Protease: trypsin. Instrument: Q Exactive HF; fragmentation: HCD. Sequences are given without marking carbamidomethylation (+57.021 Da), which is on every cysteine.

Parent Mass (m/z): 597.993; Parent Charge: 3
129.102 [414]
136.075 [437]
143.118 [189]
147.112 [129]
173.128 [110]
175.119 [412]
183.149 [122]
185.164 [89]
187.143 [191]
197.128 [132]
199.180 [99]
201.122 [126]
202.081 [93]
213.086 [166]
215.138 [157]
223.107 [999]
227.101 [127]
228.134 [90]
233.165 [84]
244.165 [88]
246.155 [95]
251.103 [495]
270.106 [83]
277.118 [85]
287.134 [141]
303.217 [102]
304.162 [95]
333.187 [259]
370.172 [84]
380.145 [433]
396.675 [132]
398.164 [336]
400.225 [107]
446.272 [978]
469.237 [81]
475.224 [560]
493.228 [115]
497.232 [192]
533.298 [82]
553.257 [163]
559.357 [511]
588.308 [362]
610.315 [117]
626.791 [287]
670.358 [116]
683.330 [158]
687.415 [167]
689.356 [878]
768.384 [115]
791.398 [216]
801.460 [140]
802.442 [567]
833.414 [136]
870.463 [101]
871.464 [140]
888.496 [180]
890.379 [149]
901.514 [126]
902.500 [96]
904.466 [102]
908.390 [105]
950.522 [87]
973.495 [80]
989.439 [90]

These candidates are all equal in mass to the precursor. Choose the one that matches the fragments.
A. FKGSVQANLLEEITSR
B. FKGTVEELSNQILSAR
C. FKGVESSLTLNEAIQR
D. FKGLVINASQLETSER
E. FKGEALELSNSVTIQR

The answer is B, FKGTVEELSNQILSAR. Match counts for b and y ions: 2 for A, 11 for B, 2 for C, 5 for D and 3 for E.

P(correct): 0.99
Labelled peaks: 175.119 = y1; 246.155 = y2; 333.187 = b3; 446.272 = y4; 533.298 = b5; 559.357 = y5; 687.415 = y6; 791.398 = b7; 801.460 = y7; 870.463 = y8-18; 871.464 = y8-17; 888.496 = y8; 904.466 = b8; 973.495 = b9-18